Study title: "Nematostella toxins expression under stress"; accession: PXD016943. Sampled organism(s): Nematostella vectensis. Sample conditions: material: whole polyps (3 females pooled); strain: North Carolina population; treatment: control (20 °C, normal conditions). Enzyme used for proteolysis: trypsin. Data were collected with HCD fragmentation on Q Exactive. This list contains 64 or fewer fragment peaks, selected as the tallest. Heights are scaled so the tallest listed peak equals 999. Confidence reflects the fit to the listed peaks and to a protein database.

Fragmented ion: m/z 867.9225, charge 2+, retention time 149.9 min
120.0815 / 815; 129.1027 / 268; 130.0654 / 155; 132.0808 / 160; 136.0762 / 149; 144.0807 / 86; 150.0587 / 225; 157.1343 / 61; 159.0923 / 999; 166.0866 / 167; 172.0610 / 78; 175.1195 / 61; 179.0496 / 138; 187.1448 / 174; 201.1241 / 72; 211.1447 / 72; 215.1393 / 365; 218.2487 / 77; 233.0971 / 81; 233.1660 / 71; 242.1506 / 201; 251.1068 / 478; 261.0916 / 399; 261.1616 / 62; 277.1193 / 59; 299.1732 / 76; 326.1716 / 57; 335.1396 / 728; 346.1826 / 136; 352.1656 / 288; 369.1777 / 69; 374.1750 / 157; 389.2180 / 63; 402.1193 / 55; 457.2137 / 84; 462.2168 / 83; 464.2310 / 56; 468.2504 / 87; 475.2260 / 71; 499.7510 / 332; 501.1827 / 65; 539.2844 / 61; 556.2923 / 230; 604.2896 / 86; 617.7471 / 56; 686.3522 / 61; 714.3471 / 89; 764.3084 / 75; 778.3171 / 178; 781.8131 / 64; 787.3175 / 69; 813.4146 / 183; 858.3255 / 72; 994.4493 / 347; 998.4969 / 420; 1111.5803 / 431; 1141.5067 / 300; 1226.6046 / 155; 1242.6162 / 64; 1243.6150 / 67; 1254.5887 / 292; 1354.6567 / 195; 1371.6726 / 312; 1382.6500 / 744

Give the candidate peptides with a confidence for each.
KNENDIVNAIMELTM
Probability correct: 90%

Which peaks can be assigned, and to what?
y1 150.06
y2-H2O 233.10
y2 251.11
int(NAI) 299.17
y3-H2O 346.18
int(IME) 374.18
b8^2 464.23
y4-H2O 475.23
b9^2 499.75
b10^2 556.29
a6 686.35
b6 714.35
b7 813.41
b9 998.50
b10 1111.58
b11 1242.62
b11 isotope 1243.62
b12 1371.67

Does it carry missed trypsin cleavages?
1, after K1.

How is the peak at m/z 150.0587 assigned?
m/z 150.0587 is assigned as y1, that is, the last residue (M), charge 1+.

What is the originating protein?
NAC-A/B domain-containing protein (NEMVEDRAFT_v1g240229, A7RRQ8), residues 189 to 203.

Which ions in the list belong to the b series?
b6, b7, b8, b9, b10, b11 and b12.